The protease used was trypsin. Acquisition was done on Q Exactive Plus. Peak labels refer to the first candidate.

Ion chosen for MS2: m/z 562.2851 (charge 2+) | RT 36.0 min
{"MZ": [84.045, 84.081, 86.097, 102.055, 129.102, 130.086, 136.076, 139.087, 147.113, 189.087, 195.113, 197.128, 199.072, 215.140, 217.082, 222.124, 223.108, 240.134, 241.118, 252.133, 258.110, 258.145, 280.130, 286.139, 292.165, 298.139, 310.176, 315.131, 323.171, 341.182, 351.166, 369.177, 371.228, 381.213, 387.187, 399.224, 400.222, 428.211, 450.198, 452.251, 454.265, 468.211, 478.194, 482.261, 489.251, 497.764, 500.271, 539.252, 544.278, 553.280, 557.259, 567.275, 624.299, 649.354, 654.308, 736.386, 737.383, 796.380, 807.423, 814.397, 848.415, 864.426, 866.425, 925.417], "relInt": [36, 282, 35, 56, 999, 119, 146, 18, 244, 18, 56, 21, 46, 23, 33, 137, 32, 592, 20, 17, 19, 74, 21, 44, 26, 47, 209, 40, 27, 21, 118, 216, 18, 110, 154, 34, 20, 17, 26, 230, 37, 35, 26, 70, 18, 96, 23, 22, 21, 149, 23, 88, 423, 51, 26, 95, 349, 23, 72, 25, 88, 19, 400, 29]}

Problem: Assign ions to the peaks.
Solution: 84.045 = immonium E-H2O | 84.081 = immonium K-NH3 | 86.097 = immonium L/I | 102.055 = a1 | 129.102 = y1-H2O | 130.086 = y1-NH3 | 136.076 = immonium Y | 147.113 = y1 | 240.134 = b2-H2O | 241.118 = b2-NH3 | 258.110 = internal N(deam)AA | 258.145 = b2 | 286.139 = internal LGN(deam) | 292.165 = y2-H2O | 310.176 = y2 | 315.131 = internal GN(deam)AA | 369.177 = b3-H2O | 371.228 = internal KEL | 381.213 = y3 | 387.187 = b3 | 452.251 = y4 | 482.261 = b4-H2O | 489.251 = y9-NH3^2+ | 497.764 = y9^2+ | 500.271 = b4 | 553.280 = precursor-H2O^2+ | 567.275 = y5 | 624.299 = y6 | 654.308 = b6-H2O | 737.383 = y7 | 796.380 = b8-H2O | 814.397 = b8 | 848.415 = y8-H2O | 866.425 = y8

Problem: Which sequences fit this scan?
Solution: {"EKELGN(deam)AAYK": "very high"}